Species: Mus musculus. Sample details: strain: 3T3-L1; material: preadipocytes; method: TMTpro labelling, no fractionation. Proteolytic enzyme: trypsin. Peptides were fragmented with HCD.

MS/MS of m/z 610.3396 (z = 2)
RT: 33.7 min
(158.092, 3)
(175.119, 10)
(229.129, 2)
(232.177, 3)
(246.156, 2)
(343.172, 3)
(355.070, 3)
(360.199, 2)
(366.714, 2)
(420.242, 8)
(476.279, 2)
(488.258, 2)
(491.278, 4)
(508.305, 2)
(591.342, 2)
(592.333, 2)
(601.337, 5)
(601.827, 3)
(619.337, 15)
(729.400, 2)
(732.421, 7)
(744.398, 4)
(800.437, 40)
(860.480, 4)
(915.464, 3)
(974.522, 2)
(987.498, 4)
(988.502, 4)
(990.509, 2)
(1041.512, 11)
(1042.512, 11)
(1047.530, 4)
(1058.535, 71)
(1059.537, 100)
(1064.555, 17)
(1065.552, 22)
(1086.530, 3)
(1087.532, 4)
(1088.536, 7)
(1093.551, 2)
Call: [+304.2071]-DAQLQNAR (confidence 99%)
Formula: C44[13C]7H87N15[15N]2O17
Mass error: +0.4 ppm
Intensity explained: 29%
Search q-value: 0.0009
Measured neutral mass: 1218.665 Da
Order not shown by the fragments: none
Peak identities: y1-NH3 = 158.09; y1 = 175.12; y2-NH3 = 229.13; y2 = 246.16; y3-NH3 = 343.17; y3 = 360.20; b1 = 420.24; y4 = 488.26; b2 = 491.28; a3 = 591.34; y5 = 601.34; p-NH3 2+ = 601.83; b3 = 619.34; y6 = 729.40; b4 = 732.42; y7 = 800.44; b5 = 860.48; b6 = 974.52